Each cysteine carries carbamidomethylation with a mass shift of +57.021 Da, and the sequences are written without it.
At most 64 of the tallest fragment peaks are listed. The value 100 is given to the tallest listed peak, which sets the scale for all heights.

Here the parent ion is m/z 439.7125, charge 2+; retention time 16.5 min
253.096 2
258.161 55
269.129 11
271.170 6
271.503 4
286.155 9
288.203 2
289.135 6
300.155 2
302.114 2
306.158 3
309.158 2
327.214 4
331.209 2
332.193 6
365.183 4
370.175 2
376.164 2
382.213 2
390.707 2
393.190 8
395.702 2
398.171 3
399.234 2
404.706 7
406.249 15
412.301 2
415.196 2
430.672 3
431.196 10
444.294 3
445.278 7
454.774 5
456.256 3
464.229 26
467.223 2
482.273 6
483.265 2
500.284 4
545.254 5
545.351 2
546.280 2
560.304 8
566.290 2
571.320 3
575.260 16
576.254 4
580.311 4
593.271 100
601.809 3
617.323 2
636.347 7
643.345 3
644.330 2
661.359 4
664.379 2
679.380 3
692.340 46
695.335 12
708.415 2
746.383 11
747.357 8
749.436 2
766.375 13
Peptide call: WVEASMR
Probability correct: 99%
Other possibilities: none
Mods: none
Formula: C38H59N11O11S
Theoretical neutral mass: 877.4116 Da
Precursor mass error: -1.3 ppm
Share of listed intensity explained: 56%
Cleavages seen: 5 of 6
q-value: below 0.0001
Protein's organism: Myxococcus xanthus
Fragment annotation:
253.096 2 n/a
258.161 55 a2
269.129 11 n/a
271.170 6 n/a
271.503 4 n/a
286.155 9 b2
288.203 2 n/a
289.135 6 y2-NH3
300.155 2 int. VEA
302.114 2 n/a
306.158 3 y2
309.158 2 n/a
327.214 4 n/a
331.209 2 n/a
332.193 6 n/a
365.183 4 n/a
370.175 2 n/a
376.164 2 y3-NH3
382.213 2 n/a
390.707 2 n/a
393.190 8 y3
395.702 2 n/a
398.171 3 n/a
399.234 2 n/a
404.706 7 n/a
406.249 15 n/a
412.301 2 n/a
415.196 2 b3
430.672 3 n/a
431.196 10 precursor-NH3++
444.294 3 n/a
445.278 7 n/a
454.774 5 n/a
456.256 3 n/a
464.229 26 y4
467.223 2 n/a
482.273 6 n/a
483.265 2 n/a
500.284 4 n/a
545.254 5 n/a
545.351 2 n/a
546.280 2 n/a
560.304 8 n/a
566.290 2 n/a
571.320 3 n/a
575.260 16 y5-H2O
576.254 4 n/a
580.311 4 n/a
593.271 100 y5
601.809 3 n/a
617.323 2 n/a
636.347 7 n/a
643.345 3 n/a
644.330 2 n/a
661.359 4 n/a
664.379 2 n/a
679.380 3 n/a
692.340 46 y6
695.335 12 n/a
708.415 2 n/a
746.383 11 n/a
747.357 8 n/a
749.436 2 n/a
766.375 13 n/a
Probably mixed in: KAAQTAWDLGQK/3 at m/z 439.57, with y3 (332.193), b4 (399.234), y4 (445.278), b5 (500.284), y5 (560.304), b6 (571.320), y6 (746.383)

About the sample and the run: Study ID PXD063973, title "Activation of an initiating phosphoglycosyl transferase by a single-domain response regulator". The origin of the sample is Myxococcus xanthus DK 1622. Experimental condition: strain: DK1622 background; material: cells. Cleaved with trypsin. Mass spectrometer: Orbitrap Exploris 480. Fragmentation method: HCD.